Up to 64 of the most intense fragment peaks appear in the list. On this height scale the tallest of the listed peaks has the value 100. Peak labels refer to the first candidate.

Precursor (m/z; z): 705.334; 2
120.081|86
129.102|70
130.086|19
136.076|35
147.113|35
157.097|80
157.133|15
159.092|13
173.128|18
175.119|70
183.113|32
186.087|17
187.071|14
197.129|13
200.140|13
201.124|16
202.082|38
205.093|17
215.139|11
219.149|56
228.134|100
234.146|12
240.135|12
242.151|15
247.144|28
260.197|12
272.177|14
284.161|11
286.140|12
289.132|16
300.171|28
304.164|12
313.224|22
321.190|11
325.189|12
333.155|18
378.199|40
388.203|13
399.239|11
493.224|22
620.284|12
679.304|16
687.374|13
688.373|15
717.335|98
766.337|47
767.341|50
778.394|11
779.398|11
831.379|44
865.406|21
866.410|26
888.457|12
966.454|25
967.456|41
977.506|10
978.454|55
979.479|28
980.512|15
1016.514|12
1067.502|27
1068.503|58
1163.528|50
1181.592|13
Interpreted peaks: 175.119: y1, 620.284: y5, 717.335: y6, 831.379: y7, 978.454: y8, 1163.528: y10, 247.144: b2, 304.164: b3, 219.149: a2, 333.155: int(FGQ), 120.081: Imm-F
Shortlist:
1) VFGQFNPGC[Carbamidomethyl]VER (0.99)
Theoretical neutral mass: 1408.6558 Da
Share of listed intensity explained: 29%
Bond coverage: 7 of 11
Organism: Gallus gallus
Measured neutral mass: 1408.653 Da
Stretches of unproven order: V1-F2, G8-E11

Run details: Sample species: Gallus gallus. Conditions of this sample: material: enrichment culture cell pellet from caecal digesta; treatment: 13C-labelled myo-inositol, 1 mM; dose: 1 mM; time: 8 hour incubation; medium: anaerobic minimal medium, 39 °C. Cleaved with trypsin. The peptide ions were fragmented by HCD; the mass spectrometer was Q Exactive HF.